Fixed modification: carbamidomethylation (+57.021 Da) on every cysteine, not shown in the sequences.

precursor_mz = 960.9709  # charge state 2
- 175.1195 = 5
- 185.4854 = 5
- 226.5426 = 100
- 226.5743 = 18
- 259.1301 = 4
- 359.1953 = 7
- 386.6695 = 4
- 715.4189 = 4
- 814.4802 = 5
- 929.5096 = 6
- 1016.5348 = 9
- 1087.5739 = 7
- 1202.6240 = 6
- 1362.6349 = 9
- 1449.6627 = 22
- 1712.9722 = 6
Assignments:
175.1195,y(1)
359.1953,b(4)
715.4189,y(6)
814.4802,y(7)
929.5096,y(8)
1016.5348,y(9)
1087.5739,y(10)
1202.6240,y(11)
1362.6349,y(12)
1449.6627,y(13)
Candidate sequences:
* STLGISCDASDVAQDLLR: 0.99
Error: +0.7 ppm; Backbone bonds with an ion: 10 of 17; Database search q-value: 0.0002; Source protein: Nucleolar protein 56 (FOMPIDRAFT_1027507, S8G535); Precursor neutral mass: 1919.927 Da

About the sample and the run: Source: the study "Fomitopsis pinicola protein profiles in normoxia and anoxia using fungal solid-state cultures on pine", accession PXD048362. Organism of origin: Fomitopsis pinicola. Protease: trypsin. MS used: Orbitrap Exploris 480.